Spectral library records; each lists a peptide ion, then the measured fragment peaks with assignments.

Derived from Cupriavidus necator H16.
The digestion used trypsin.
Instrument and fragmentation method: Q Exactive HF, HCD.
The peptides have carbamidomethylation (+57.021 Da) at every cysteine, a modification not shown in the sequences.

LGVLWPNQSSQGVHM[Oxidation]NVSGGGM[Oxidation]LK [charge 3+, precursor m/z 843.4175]
(980.951 100) = y19++ isotope
(948.953 90) = y19-CH4SO++ isotope
(270.181 61) = b3
(980.455 48) = y19++
(948.456 44) = y19-CH4SO++
(1073.993 20) = y20++ isotope
(569.345 20) = b5
(541.350 20) = a5
(1041.992 19) = y20-CH4SO++ isotope
(916.955 18)
(355.271 18) = a4
(383.266 16) = b4
(456.261 16) = int GVLW
(411.239 14)
(524.324 14)
(300.171 12)
(971.946 12) = y19-NH3++
(225.160 12)
(1098.537 12) = y11-CH4SO
(665.328 11) = y7
(939.944 11)
(1073.496 11) = y20++
(272.176 10)
(1041.496 10) = y20-CH4SO++
(428.267 10)
(654.302 9)
(916.462 9)
(1162.537 8) = y11
(716.329 8)
(470.277 8)
(932.412 7)
(832.414 7)
(961.478 6) = y10-CH4SO
(1033.482 6)
(931.934 6) = y18++
(601.331 6) = y7-CH4SO
(866.396 6) = y17-NH3++
(578.297 5) = y6
(357.192 5)
(810.878 5) = y16++
(1318.623 5) = y13
(340.162 5) = int PNQ
(874.908 5) = y17++
(1025.474 5) = y10
(632.972 5)
(525.362 5)
(694.998 5)
(900.435 5)
(653.971 5)
(354.218 5)
(834.401 4)
(935.433 4)
(971.449 4) = y19-H2O++
(778.879 4) = y16-CH4SO++
(900.924 4)
(312.170 4)
(632.638 4)
(878.437 4) = y9
(1254.622 4) = y13-CH4SO
(304.190 4)
(936.423 4)
(242.187 3) = a3
(963.450 3)
(341.146 3)
ID confidence: near certain

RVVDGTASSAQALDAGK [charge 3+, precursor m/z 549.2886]
(628.342 100) = b6
(574.320 98) = y6
(610.331 92) = b6-H2O
(699.378 83) = b7
(275.171 64) = y3
(702.378 60) = y7
(773.416 57) = y8
(685.352 54) = y7-NH3
(503.283 50) = y5
(390.198 49) = y4
(855.432 41) = b9-H2O
(947.481 39) = y10
(860.447 37) = y9
(502.804 35)
(341.188 35) = b7-H2O++
(470.273 35) = b4
(786.410 32) = b8
(204.135 31) = y2
(768.401 30) = b8-H2O
(419.214 29)
(305.669 28) = b6-H2O++
(527.293 27) = b5
(131.082 27) = int GT-CO
(671.384 25) = a7
(484.793 24)
(200.103 23) = int AQ
(944.477 23) = b10
(849.469 22)
(873.442 22) = b9
(291.672 21)
(384.705 20) = b8-H2O++
(350.193 19) = b7++
(129.102 18) = y1-H2O
(428.218 17) = b9-H2O++
(684.367 17) = y7-H2O
(375.698 16)
(228.098 15)
(159.076 14) = int GT
(314.674 13) = b6++
(342.687 13) = y7-H2O++
(355.245 13) = b3
(463.738 12) = b10-H2O++
(425.238 12)
(393.709 12) = b8++
(210.087 12)
(584.313 12)
(410.207 11)
(209.104 11)
(239.095 11)
(183.076 11)
(147.112 10) = y1
(600.347 7) = a6
(296.665 6)
(157.061 6)
(186.123 6) = y2-H2O
(466.782 6)
(300.155 6) = int ALD
(916.486 6) = a10
(440.735 6)
(221.084 6)
(141.066 6) = int GT-H2O
(596.326 6)
(441.721 6)
(295.103 6)
ID confidence: near certain

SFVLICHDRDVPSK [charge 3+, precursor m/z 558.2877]
(207.113 100) = a2
(235.108 48) = b2
(670.344 47) = y11++
(719.878 40) = y12++
(613.801 31) = y10++
(331.198 28) = y3
(120.081 23) = imm(F)
(1009.489 16)
(334.176 13) = b3
(191.118 12)
(1108.558 10)
(133.043 10) = imm(C(cam))
(664.308 10)
(430.266 10) = y4
(147.113 8) = y1
(896.390 8)
(185.165 8) = int VL-CO
(735.345 8)
(213.160 8) = int VL
(1113.511 8) = y9
(953.480 7) = y8
(129.102 6) = y1-H2O
(130.087 6) = y1-NH3
(910.421 5)
(199.181 5)
(600.310 5)
(136.076 5)
(219.113 4)
(505.244 4)
(895.376 4)
(234.145 4) = y2
(701.394 4) = y6
(162.091 4)
(219.150 4) = int FV-CO
(379.144 4)
(477.244 4) = y8++
(288.135 4)
(797.338 3)
(313.187 3) = y3-H2O
(204.081 3)
(214.119 3)
(661.342 3) = y11-H2O++
(448.693 3)
(175.119 3)
(554.782 3)
(480.589 3) = y12+++ isotope
(480.254 3) = y12+++
(711.372 3) = y12-H2O++ isotope
(816.421 3) = y7
(1226.599 3) = y10
(657.358 3)
(200.140 3)
(494.203 3)
(831.379 3)
(710.872 3) = y12-H2O++
(1080.573 3)
(752.442 2)
(379.176 2)
(486.267 2)
(232.075 2)
(185.092 2) = int PS
(783.323 2)
(247.144 2) = int FV
(141.066 2)
ID confidence: near certain

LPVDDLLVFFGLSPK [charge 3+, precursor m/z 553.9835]
(120.081 100) = imm(F)
(648.372 43) = y6
(501.303 42) = y5
(795.440 41) = y7
(653.350 38) = b6
(244.166 32) = y2
(540.267 23) = b5
(766.434 21) = b7
(331.197 18) = y3
(427.182 16) = int PVDD
(625.356 16) = a6
(267.149 12) = int FF-CO
(894.508 11) = y8
(312.155 10) = int PVD
(752.419 9)
(738.440 8) = a7
(865.503 7) = b8
(219.149 7) = int VF-CO
(457.229 6) = int DDLL
(522.256 6) = b5-H2O
(147.113 6) = y1
(226.155 6) = y2-H2O
(133.086 5)
(512.272 4) = a5
(344.146 4) = int DDL
(129.102 4) = y1-H2O
(342.202 4) = int DLL
(635.340 4) = b6-H2O
(444.282 4) = y4
(295.144 3) = int FF
(324.689 3) = y6++
(352.165 3) = int FFG
(556.297 3)
(247.144 3) = int VF
(169.134 3) = int PV-CO
(405.213 3) = int FGLS
(258.145 3) = int GLS
(748.419 2) = b7-H2O
(483.294 2) = y5-H2O
(398.224 2) = y7++
(197.129 2) = int PV
(494.263 2)
(777.430 2) = y7-H2O
(387.203 2)
(211.144 2) = b2
(425.240 2) = b4
(570.314 2)
(899.487 2)
(837.510 2) = a8
(183.149 2) = a2
(721.415 2)
(552.286 2)
(177.112 2)
(310.213 2) = b3
(229.118 2) = int DL
(630.360 2) = y6-H2O
(185.165 2)
(124.081 2)
(511.277 2)
(130.086 2) = y1-NH3
(441.271 2) = int DLLV
(608.329 1)
(409.172 1)
(205.097 1) = int FG
ID confidence: near certain

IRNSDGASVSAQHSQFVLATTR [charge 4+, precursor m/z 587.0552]
(723.378 100) = y13++
(561.336 80) = y5
(448.251 55) = y4
(783.374 51) = b8-H2O
(714.354 50) = b7
(577.843 48)
(801.385 45) = b8
(930.562 41)
(1022.563 38) = y9
(215.139 35)
(843.402 35) = b16++
(643.316 31) = b6
(572.315 27)
(769.869 26) = b15++
(660.406 25) = y6
(377.214 24) = y3
(465.785 23)
(659.409 22)
(580.315 21) = y10++
(816.430 19) = y15++
(829.515 19)
(760.864 19) = b15-H2O++
(807.476 19) = y7
(772.913 18) = y14++
(218.150 16)
(935.531 16) = y8
(1159.622 16) = y10
(714.869 14) = y13-NH3++
(199.181 14)
(401.197 13) = b8++
(243.134 12)
(686.364 12)
(392.191 12) = b8-H2O++
(175.119 12) = y1
(679.863 10) = y12++
(892.937 10) = b17++
(635.836 10) = y11-NH3++
(955.545 10)
(635.339 9) = y11-H2O++
(427.728 9)
(900.451 9) = b9
(766.827 9)
(829.407 9)
(571.308 9) = y10-H2O++
(829.898 8)
(834.398 8) = b16-H2O++
(977.376 8)
(515.293 8)
(671.388 7)
(424.193 7) = int SAQH
(786.352 7)
(383.191 7)
(916.423 7)
(885.425 7)
(845.391 7)
(705.844 7) = b14++
(187.108 7) = int SV
(639.284 6)
(210.390 6)
(326.171 6)
(201.123 6)
(276.166 6) = y2
(227.175 6)
(258.146 6) = int ASV
ID confidence: near certain